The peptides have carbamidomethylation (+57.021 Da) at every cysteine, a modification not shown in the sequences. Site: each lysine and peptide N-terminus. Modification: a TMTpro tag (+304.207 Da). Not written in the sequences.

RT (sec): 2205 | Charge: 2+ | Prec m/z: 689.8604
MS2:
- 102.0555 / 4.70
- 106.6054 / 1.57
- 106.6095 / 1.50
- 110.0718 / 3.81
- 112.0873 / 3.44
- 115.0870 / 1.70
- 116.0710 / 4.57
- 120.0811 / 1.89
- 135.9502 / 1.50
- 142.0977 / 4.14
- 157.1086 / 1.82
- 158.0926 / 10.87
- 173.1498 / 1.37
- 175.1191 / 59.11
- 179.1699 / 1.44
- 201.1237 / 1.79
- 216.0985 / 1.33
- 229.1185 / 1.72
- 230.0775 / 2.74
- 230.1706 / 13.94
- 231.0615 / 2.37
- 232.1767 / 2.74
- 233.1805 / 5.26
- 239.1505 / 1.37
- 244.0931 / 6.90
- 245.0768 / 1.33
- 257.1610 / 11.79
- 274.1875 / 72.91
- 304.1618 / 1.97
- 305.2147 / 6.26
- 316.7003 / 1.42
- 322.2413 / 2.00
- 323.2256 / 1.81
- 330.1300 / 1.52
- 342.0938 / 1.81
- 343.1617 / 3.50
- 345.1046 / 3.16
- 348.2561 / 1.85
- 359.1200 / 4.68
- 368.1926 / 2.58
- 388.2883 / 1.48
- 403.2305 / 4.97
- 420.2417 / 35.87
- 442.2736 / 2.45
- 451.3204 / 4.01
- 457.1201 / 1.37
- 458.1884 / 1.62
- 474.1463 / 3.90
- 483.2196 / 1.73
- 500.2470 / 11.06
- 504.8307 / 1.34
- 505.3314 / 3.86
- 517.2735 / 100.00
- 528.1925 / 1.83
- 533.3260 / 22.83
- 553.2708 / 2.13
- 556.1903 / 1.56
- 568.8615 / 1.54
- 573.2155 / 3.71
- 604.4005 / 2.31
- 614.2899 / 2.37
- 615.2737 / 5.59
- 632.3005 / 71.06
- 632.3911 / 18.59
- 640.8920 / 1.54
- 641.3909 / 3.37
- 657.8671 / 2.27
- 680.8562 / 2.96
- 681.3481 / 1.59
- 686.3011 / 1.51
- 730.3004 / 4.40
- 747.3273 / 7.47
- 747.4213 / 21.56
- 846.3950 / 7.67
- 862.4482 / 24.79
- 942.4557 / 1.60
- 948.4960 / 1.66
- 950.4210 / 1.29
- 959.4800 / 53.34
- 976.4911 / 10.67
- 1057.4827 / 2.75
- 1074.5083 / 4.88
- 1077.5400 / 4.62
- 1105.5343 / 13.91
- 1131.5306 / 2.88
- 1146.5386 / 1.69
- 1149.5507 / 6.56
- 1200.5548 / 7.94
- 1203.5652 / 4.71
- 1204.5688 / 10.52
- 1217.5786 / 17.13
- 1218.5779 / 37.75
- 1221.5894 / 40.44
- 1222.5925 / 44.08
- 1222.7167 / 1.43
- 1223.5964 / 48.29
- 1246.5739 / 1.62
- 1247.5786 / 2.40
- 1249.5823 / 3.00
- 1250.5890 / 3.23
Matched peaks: 175.1191 = y1 +R, 274.1875 = y2 +V, 403.2305 = y3 +E, 517.2735 = y4 +N, 632.3005 = y5 +D, 747.3273 = y6 +D, 846.3950 = y7 +V, 959.4800 = y8 +I, 420.2417 = b1 +D, 533.3260 = b2 +I, 632.3911 = b3 +V, 747.4213 = b4 +D, 862.4482 = b5 +D, 976.4911 = b6 +N, 1105.5343 = b7 +E, 157.1086 = y1-18, 158.0926 = y1-17, 257.1610 = y2-17, 500.2470 = y4-17, 614.2899 = y5-18, 615.2737 = y5-17, 730.3004 = y6-17, 942.4557 = y8-17, 505.3314 = a2, 604.4005 = a3, 948.4960 = a6, 1077.5400 = a7, 680.8562 = prec-18(2+), 681.3481 = prec-17(2+), 201.1237 = EV-28 internal, 216.0985 = NE-28 internal, 229.1185 = EV internal, 230.0775 = DN internal, 231.0615 = DD internal, 244.0931 = NE internal, 330.1300 = VDD internal, 343.1617 = NEV internal, 345.1046 = DDN internal, 359.1200 = DNE internal, 458.1884 = DNEV internal, 474.1463 = DDNE internal, 102.0555 = E immonium, 112.0873 = R-17 immonium, 305.2147 = whole tag
Candidate peptides:
1. DIVDDNEVR - 99%
Chemical formula: C51[13C]7H96N14[15N]2O22; Precursor error: +0.1 ppm; Share of listed intensity explained: 66%; Neutral mass: 1377.706 Da; Order not fixed by the main ion series: none

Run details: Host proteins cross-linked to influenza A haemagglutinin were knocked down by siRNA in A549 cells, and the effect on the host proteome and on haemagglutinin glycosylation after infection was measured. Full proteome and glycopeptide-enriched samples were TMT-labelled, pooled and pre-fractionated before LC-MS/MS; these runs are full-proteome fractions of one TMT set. Experimental condition: organism: Homo sapiens; influenza A virus; strain: A549; material: cells; fraction: F13. Digested with trypsin. For these spectra the fragmentation method was HCD.